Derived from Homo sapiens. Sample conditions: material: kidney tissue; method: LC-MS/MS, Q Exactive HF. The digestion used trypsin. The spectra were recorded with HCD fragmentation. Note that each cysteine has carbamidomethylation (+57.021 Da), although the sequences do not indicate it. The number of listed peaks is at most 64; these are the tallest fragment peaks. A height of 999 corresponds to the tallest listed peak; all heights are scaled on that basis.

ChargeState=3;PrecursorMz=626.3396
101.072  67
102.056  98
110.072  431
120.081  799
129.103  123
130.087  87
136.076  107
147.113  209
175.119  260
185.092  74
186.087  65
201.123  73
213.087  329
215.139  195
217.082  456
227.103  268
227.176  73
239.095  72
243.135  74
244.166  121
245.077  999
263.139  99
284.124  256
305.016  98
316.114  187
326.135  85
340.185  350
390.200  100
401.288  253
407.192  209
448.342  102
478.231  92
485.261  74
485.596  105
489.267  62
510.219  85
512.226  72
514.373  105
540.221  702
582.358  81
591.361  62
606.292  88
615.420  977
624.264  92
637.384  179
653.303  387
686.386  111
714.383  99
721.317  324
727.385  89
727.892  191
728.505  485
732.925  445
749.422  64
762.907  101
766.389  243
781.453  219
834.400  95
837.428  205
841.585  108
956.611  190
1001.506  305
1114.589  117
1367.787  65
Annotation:
  101.072 imm Q
  102.056 imm E
  175.119 y1
  217.082 a2
  245.077 b2
  284.124 int PDA
  316.114 b3
  401.288 y3
  407.192 int PPPD
  478.231 int PPPDA
  510.219 b5
  514.373 y4
  606.292 int PPPDAQ
  615.420 y5
  624.264 int PPDAQD
  728.505 y6
  732.925 y13 2+
  781.453 y14 2+
  841.585 y7
  956.611 y8
  1367.787 y12
First choice: DEAPPPDAQDLITLLLR
Estimated confidence: 0.99
Not ruled out: -
PTMs: none; Molecular formula: C83H137N21O28; Error: +1.5 ppm; Protein match: Microtubule-associated serine/threonine-protein kinase 4 (MAST4, O15021); Protein positions: 806-822; Observed mass: 1875.997 Da